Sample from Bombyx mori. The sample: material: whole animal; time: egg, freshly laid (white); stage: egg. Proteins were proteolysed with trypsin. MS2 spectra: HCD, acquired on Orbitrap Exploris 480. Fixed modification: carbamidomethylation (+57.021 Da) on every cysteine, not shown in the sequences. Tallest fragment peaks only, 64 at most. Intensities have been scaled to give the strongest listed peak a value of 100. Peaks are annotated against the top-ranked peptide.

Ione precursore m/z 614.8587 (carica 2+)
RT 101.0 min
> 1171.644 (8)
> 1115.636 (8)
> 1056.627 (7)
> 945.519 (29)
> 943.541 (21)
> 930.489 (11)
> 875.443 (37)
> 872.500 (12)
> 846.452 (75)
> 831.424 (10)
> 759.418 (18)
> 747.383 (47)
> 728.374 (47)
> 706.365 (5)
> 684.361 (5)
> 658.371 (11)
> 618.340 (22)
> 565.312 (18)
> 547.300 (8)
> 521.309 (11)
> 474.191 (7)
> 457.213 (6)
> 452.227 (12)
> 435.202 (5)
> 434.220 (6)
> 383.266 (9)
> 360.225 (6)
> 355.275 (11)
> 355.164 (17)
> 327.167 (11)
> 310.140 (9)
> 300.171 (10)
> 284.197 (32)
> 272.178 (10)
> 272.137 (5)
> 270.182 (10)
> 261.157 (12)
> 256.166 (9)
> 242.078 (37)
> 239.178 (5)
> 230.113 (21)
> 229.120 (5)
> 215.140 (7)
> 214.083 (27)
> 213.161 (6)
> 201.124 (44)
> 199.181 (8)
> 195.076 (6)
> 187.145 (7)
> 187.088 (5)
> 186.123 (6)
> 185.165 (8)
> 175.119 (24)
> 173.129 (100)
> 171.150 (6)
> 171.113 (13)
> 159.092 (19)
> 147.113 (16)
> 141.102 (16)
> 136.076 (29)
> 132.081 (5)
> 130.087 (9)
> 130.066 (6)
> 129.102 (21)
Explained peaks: 175.12 [y1], 434.22 [y3], 547.30 [y4], 618.34 [y5], 747.38 [y6], 846.45 [y7], 945.52 [y8], 171.11 [b2], 284.20 [b3], 383.27 [b4], 270.18 [int GLV]
Match: LGLVVEALCVR
P(correct): 99%
Formula: C54H97N15O15S
Calculated monoisotopic mass: 1227.7009 Da
Mass error: +1.6 ppm
Share of listed intensity explained: 26%
Cleavages seen: 8 of 10
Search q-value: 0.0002
Measured neutral mass: 1227.703 Da
Order not shown by the fragments: L1-G2, C9-V10